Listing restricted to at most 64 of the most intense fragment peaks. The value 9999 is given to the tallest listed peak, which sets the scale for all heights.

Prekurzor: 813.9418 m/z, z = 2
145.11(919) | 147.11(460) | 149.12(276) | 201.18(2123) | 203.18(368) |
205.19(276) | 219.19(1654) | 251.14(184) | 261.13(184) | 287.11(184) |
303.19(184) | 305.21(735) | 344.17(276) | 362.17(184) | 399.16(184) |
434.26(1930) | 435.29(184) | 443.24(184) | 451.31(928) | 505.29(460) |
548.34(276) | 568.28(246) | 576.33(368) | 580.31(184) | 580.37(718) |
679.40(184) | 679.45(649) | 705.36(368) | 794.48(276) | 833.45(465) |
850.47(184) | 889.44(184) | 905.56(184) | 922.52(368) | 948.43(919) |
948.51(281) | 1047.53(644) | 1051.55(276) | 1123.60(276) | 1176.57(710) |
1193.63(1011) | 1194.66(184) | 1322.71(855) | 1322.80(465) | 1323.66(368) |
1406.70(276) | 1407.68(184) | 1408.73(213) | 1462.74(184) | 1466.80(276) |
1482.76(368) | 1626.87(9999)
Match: (itraq8)-EAAEQDVEK(itraq8) - 99%
Mods: an iTRAQ 8-plex tag on the N-terminus and an iTRAQ 8-plex tag on K9 | Precursor mass error: -1.9 ppm | Explained intensity: 56% | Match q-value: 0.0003 | From protein: Large ribosomal subunit protein eL13 (RPL13, P26373) | Location: 201-209 | Neutral mass: 1625.869 Da | Order not shown by the fragments: D6-V7
Assigned peaks: 451.31: y(1); 580.37: y(2); 922.52: y(5); 1051.55: y(6); 1193.63: y(8); 434.26: b(1); 505.29: b(2); 576.33: b(3); 833.45: b(5); 1047.53: b(7); 1176.57: b(8); 548.34: a(3); 1626.87: precursor; 305.21: intact tag

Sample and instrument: Material from Homo sapiens was analysed. The sample: strain: Calu-3; material: cells. The peptides result from digestion with trypsin. For these measurements the instrument was TripleTOF 5600.